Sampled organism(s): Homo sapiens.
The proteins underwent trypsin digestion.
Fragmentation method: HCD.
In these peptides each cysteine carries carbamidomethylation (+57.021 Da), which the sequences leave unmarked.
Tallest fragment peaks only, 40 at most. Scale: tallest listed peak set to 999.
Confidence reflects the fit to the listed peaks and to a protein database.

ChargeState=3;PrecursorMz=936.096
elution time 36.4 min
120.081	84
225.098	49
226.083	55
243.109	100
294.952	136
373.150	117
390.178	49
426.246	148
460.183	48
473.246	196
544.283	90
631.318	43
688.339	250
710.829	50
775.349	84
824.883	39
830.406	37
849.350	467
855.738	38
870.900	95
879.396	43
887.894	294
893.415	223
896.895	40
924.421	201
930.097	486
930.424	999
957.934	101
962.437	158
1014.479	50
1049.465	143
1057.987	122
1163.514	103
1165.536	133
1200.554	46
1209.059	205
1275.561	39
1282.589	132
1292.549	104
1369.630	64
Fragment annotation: {"y4": 473.246, "y5": 544.283, "y6": 631.318, "y7": 688.339, "y11": 1163.514, "y12": 1292.549, "y13++": 710.829, "y14++": 775.349, "y15++": 824.883, "y16++": 893.415, "y17++": 957.934, "y18++": 1014.479, "y19++": 1057.987, "y21++": 1165.536, "y22++": 1209.059, "y23++": 1282.589, "b2": 243.109, "b3": 390.178, "y22-NH3++": 1200.554, "b2-H2O": 225.098, "b2-NH3": 226.083, "b3-NH3": 373.150, "b4-NH3": 460.183, "b15-H2O++": 870.900, "prec-H2O+++": 930.097, "prec-NH3+++": 930.424, "immonium F": 120.081}
Call: QNFSSQSLEHVEKEN(deam)SLCGSAPNSR [probable]; alternatively QNFSSQSLEHVEKENSLCGSAPN(deam)SR [unlikely]
PTMs: deamidation on N15
Elemental formula: C114H180N36O45S
Theoretical neutral mass: 2805.2624 Da
Matched intensity: 69%
Cleavages seen: 16 of 24
Observed mass: 2805.266 Da
Stretches of unproven order: Q1-N2, S5-Q6, N15-C18, P22-R25